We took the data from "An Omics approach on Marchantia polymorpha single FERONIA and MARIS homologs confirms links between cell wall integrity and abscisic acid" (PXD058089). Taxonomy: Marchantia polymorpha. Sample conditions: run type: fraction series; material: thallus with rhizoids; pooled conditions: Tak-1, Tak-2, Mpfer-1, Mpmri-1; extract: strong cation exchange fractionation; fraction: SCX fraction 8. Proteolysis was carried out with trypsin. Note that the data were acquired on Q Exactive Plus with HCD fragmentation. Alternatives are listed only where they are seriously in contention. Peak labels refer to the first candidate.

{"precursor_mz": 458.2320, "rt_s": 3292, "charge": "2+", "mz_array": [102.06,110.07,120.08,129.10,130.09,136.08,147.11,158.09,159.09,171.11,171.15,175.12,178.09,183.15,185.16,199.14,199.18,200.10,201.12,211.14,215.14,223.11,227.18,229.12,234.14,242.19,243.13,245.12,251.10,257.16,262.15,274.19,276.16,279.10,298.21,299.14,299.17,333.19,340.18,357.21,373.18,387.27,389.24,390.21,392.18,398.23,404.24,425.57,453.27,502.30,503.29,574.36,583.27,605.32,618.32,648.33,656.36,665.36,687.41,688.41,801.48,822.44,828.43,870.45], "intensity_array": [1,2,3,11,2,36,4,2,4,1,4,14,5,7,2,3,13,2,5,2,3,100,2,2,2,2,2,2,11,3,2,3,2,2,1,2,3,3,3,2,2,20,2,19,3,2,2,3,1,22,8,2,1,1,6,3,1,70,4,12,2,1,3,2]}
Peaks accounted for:
175.12	y1
274.19	y2
387.27	y3
502.30	y4
665.36	y5
333.19	y5++
828.43	y6
251.10	b2
158.09	y1-NH3
257.16	y2-NH3
648.33	y5-NH3
223.11	a2
201.12	int. DI-CO
229.12	int. DI
279.10	int. YD
392.18	int. YDI
136.08	immonium Y
Likeliest peptide: SYYDIVR
Assignment confidence: very high
Close rivals: n/a
PTMs: none
Formula: C42H62N10O13
Theoretical neutral mass: 914.4498 Da
Mass error: -0.4 ppm
Explained intensity: 64%
Order not shown by the fragments: none